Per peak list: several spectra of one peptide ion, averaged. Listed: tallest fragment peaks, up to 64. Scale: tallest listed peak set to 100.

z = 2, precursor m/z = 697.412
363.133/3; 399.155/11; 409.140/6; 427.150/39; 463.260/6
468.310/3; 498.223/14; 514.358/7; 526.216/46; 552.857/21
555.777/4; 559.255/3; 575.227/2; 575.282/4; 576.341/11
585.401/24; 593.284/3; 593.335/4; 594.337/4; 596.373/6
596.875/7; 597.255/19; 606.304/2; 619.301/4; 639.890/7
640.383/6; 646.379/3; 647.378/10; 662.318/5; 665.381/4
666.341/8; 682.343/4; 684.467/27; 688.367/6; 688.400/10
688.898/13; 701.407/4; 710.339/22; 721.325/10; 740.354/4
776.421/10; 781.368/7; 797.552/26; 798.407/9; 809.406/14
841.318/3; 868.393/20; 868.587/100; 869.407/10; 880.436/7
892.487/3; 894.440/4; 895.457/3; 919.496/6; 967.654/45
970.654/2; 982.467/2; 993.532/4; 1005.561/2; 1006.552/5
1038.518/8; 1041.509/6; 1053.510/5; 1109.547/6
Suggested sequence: DSSHVALVALLLR
Reliability: near certain
Mods: none
Molecular formula: C62H108N18O18
Calculated mass: 1392.8089 Da
Explained intensity: 69%
From protein: Proliferating cell nuclear antigen (PCNA, Q43266)
Ion assignments: 514.358 y4, 585.401 y5, 684.467 y6, 797.552 y7, 868.587 y8, 967.654 y9, 552.857 y10^2+, 596.373 y11^2+, 639.890 y12^2+, 427.150 b4, 526.216 b5, 597.255 b6, 710.339 b7, 809.406 b8, 880.436 b9, 993.532 b10, 409.140 b4-18, 399.155 a4, 498.223 a5, 682.343 a7, 688.400 precursor-18^2+, 688.898 precursor-17^2+, 596.875 y11^2+ isotope, 640.383 y12^2+ isotope

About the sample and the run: The sample was prepared from Zea mays. Fragmented by CID.